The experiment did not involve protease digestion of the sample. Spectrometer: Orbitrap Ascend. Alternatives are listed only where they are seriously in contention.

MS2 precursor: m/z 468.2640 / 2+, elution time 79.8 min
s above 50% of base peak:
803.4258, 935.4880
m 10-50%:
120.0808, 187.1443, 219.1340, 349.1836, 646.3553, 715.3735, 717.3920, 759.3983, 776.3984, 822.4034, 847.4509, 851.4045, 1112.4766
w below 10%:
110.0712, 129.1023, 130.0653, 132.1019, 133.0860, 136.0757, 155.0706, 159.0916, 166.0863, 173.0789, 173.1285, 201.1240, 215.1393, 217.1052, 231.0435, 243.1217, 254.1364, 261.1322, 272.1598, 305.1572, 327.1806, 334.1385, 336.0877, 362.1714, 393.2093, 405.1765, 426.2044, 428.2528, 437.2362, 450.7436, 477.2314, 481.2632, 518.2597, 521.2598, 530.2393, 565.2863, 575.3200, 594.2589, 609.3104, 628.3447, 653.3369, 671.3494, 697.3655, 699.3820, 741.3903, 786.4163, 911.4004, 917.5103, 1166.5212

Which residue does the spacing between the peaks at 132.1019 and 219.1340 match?
Taking the difference yields 87.0321, in agreement with serine (S), residue mass 87.0320.

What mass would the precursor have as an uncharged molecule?
From (m/z − 1.00728) × 2 we get 934.513 Da.

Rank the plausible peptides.
KAIDFAASL
ID confidence: very high

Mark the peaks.
132.10: y1, 219.13: y2, 428.25: b4, 575.32: b5, 646.36: b6, 717.39: b7, 201.12: y2-H2O, 272.16: y3-H2O, 628.34: b6-H2O, 699.38: b7-H2O, 786.42: b8-H2O, 120.08: imm. F